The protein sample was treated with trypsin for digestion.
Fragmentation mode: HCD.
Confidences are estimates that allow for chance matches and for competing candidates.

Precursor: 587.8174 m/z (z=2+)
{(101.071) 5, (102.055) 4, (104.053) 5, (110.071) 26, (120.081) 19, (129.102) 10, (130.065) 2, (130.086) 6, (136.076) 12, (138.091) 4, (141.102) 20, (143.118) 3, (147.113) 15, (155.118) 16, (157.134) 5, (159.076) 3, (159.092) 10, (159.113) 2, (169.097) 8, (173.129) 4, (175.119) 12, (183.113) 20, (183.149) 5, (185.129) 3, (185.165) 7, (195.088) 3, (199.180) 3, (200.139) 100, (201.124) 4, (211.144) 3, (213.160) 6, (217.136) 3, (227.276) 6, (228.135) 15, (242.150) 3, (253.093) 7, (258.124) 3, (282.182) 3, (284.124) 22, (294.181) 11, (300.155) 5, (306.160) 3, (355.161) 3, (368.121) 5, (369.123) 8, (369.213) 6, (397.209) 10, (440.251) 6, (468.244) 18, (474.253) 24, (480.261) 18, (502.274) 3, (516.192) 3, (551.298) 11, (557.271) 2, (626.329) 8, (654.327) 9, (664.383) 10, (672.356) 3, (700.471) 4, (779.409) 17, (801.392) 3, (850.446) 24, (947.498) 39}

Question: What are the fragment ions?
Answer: 147.113 y1; 294.181 y2; 480.261 y3; 551.298 y4; 664.383 y5; 779.409 y6; 850.446 y7; 947.498 y8; 474.253 y8++; 228.135 b2; 129.102 y1-H2O; 130.086 y1-NH3; 200.139 a2; 141.102 internal PA-CO; 157.134 internal LA-CO; 169.097 internal PA; 183.149 internal LP-CO; 185.129 internal LA; 211.144 internal LP; 258.124 internal AW; 282.182 internal LPA; 284.124 internal PAD; 300.155 internal ADL; 397.209 internal LPAD; 468.244 internal PADLA; 654.327 internal PADLAW; 120.081 imm F; 159.092 imm W

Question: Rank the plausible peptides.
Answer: NLPADLAWFK
ID confidence: very high, 99%

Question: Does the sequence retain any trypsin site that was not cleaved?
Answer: It has none.